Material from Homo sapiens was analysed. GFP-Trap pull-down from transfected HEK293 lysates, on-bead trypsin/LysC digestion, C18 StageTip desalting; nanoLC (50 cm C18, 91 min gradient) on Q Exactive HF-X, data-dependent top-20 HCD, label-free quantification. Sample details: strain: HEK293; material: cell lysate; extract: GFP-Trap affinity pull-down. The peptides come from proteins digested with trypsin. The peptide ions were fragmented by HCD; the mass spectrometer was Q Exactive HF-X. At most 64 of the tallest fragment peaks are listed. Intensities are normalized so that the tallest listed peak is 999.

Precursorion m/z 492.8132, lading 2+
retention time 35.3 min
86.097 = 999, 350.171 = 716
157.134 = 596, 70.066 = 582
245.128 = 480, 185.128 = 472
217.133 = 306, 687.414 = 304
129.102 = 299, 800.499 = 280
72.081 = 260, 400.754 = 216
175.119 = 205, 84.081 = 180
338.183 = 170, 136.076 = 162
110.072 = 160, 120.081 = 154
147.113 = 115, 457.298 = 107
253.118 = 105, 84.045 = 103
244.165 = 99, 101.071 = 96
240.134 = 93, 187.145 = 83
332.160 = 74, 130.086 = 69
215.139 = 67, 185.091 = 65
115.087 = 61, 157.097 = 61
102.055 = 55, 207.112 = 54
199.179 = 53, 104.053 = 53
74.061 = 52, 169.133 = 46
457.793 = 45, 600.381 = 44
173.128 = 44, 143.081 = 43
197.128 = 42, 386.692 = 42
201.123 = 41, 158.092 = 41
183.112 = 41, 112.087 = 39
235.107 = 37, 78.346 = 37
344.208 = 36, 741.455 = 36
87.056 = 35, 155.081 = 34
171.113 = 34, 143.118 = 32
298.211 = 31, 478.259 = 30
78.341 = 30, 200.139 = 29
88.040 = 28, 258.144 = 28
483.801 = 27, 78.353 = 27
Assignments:
147.113 y1
244.165 y2
600.381 y5
687.414 y6
344.208 y6^2+
800.499 y7
400.754 y7^2+
457.298 y8^2+
185.128 b2
298.211 b3
741.455 b7
129.102 y1-18
130.086 y1-17
157.134 a2
483.801 precursor-18^2+
157.097 int(SP-28)
173.128 int(LS-28)
183.112 int(LS-18)
185.091 int(SP)
201.123 int(LS)
70.066 P immonium
84.081 K-17 immonium
86.097 L/I immonium
112.087 R-17 immonium
Top candidate: ALLSLRSPK, almost certain
Modifications: none
Monoisotopic mass: 983.6128 Da
Intensity explained: 53%
Bond coverage: 6 of 8
From protein: Melanoma-associated antigen D2 (MAGED2, Q9UNF1)
Protein positions: 241-249
Neutral mass: 983.612 Da